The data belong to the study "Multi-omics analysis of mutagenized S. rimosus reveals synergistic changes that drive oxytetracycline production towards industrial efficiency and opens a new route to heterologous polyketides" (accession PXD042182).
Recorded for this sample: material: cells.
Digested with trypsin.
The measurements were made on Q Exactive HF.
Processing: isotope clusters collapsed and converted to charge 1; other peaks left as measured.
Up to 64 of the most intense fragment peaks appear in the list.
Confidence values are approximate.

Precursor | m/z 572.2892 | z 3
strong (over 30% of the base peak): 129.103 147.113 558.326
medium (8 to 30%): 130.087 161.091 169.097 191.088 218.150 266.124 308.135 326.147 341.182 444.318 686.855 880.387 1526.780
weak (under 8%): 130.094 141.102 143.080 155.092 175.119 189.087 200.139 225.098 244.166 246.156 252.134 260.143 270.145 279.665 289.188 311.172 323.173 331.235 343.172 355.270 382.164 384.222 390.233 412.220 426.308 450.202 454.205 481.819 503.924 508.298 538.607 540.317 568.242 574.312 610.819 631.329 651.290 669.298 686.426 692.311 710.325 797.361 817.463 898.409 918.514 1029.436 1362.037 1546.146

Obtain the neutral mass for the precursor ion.
From (m/z − 1.00728) × 3 we get 1713.846 Da.

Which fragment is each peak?
y1	147.11
y2	218.15
y3	289.19
y4	390.23
y6	558.33
y6++	279.67
y7	686.43
y8	817.46
y9	918.51
y11++	574.31
y12++	631.33
y14	1526.78
y15+++	538.61
b2	189.09
b3	326.15
b4	454.21
b5	568.24
b6	669.30
b7	797.36
b8	898.41
b9	1029.44
y1-H2O	129.10
y1-NH3	130.09
y2-H2O	200.14
y6-H2O	540.32
y13-NH3++	686.86
b3-H2O	308.14
b6-H2O	651.29
b8-H2O	880.39
a2	161.09
int(PA-CO)	141.10
int(AA)	143.08
int(PA)	169.10
int(SH)	225.10
int(PAT-H2O)	252.13
int(MK)	260.14
int(HQ)	266.12
int(PAT)	270.15
int(PATA)	341.18
int(PATAA)	412.22

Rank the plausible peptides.
TSHQNTQTMKPATAAK
Probability: 99%